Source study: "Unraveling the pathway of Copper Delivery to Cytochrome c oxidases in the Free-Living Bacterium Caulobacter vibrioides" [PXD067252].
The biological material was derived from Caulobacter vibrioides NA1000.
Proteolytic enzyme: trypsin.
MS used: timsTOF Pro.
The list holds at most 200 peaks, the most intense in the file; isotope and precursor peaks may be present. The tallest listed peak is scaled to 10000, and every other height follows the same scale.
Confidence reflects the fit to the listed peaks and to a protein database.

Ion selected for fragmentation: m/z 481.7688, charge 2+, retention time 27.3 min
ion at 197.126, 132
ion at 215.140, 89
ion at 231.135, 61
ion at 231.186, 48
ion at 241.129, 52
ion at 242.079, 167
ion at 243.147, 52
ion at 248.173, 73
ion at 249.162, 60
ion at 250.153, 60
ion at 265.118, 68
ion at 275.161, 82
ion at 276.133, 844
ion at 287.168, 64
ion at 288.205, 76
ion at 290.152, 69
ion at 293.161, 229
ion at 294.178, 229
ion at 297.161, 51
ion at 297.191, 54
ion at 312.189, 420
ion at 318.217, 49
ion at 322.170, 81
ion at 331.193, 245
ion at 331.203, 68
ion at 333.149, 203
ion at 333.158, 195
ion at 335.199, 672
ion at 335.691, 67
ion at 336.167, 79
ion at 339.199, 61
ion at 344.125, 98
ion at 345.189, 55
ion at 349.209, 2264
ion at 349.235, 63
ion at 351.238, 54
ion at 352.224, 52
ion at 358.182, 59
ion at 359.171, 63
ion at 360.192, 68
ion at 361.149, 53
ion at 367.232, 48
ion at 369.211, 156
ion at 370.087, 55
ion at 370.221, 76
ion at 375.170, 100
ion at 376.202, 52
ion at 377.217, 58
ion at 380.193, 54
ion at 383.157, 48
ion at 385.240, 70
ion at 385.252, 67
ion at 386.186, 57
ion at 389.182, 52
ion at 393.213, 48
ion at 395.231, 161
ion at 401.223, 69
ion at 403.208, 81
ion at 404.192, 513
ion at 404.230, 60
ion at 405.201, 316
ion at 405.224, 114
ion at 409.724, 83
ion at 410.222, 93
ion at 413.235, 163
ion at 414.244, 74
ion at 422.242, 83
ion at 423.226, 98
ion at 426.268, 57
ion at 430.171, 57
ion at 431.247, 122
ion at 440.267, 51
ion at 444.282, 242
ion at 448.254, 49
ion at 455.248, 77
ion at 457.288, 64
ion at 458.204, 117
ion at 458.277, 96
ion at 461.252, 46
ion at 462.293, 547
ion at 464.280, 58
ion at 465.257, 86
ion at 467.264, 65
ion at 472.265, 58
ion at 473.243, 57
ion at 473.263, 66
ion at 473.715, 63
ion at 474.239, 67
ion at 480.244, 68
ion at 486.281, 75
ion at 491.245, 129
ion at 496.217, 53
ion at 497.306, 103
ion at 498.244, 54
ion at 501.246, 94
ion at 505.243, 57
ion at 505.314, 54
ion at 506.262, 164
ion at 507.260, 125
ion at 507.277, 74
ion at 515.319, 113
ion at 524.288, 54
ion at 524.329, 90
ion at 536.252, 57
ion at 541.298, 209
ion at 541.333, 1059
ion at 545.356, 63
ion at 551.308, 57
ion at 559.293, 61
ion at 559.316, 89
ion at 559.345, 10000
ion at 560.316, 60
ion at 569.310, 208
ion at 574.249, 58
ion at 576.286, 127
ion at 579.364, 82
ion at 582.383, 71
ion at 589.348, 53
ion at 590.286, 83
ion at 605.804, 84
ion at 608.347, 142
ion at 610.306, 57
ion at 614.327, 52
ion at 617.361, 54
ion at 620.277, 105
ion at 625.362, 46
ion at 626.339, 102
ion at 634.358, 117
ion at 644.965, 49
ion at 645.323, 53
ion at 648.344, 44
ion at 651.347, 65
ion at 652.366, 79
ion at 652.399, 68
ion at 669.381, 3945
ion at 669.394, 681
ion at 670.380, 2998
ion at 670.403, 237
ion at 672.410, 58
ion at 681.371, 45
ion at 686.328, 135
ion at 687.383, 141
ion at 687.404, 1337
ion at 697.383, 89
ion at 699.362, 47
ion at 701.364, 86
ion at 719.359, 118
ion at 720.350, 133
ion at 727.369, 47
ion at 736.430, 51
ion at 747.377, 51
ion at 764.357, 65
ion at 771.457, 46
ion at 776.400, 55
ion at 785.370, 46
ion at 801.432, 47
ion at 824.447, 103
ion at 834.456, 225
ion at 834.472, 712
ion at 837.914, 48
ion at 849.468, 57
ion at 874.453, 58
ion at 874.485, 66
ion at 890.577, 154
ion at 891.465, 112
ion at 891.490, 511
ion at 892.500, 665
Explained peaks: 349.209 is y3 +TTK, 462.293 is y4 +L, 559.345 is y5 +P, 687.404 is y6 +Q, 834.472 is y7 +F, 891.490 is y8 +G, 276.133 is b3 +AGF, 404.192 is b4 +Q, 501.246 is b5 +P, 614.327 is b6 +L, 231.135 is y2-17, 331.193 is y3-18, 444.282 is y4-18, 541.333 is y5-18, 669.394 is y6-18, 335.199 is y6-18^2+, 335.691 is y6-17^2+, 386.186 is b4-18, 215.140 is LT internal, 312.189 is PLT internal, 333.158 is GFQ internal, 670.403 is y6-18 M+1
Suggested sequence: AGFQPLTTK - very high, 99%
Modified residues: none | Theoretical neutral mass: 961.5233 Da | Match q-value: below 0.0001 | Taxon: Caulobacter vibrioides